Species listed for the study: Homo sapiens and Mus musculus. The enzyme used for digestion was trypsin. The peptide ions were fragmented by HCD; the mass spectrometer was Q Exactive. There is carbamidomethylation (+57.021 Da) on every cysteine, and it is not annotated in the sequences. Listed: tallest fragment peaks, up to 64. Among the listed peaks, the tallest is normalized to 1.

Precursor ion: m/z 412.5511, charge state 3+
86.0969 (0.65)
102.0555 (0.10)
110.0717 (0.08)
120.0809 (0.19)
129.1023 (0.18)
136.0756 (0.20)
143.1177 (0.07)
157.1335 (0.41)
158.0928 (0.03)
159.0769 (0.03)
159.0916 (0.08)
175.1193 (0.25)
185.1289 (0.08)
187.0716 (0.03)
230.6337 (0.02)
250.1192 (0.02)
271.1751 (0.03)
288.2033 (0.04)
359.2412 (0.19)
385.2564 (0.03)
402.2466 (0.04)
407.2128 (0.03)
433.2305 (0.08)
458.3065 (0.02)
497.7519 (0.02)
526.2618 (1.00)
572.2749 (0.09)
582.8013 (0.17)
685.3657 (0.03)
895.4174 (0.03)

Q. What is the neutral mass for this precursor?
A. 1234.631 Da, calculated as (m/z − 1.00728) × 3.

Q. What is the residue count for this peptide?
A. 10 residues.

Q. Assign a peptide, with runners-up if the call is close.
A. ALGEYLERER
ID confidence: very strong, 99%
Close rivals: none in contention

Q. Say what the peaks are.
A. 86.0969: immonium L/I | 102.0555: immonium E | 136.0756: immonium Y | 157.1335: a2 | 158.0928: y1-NH3 | 159.0769: int(GE-CO) | 175.1193: y1 | 185.1289: b2 | 187.0716: int(GE) | 230.6337: y3++ | 433.2305: y6++ | 497.7519: y7++ | 526.2618: y8++ | 572.2749: y4-NH3 | 582.8013: y9++ | 685.3657: y5-NH3

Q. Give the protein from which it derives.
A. Cytoplasmic dynein 1 heavy chain 1 (DYNC1H1, Q14204, Homo sapiens), residues 1614 to 1623 (not unique: other genes encoding it, 1).

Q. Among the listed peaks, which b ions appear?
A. b2.

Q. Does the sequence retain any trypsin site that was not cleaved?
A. Yes, 1: after R8.

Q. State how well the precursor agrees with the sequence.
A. The mass error is +0.7 ppm, as the calculated m/z is 412.5508.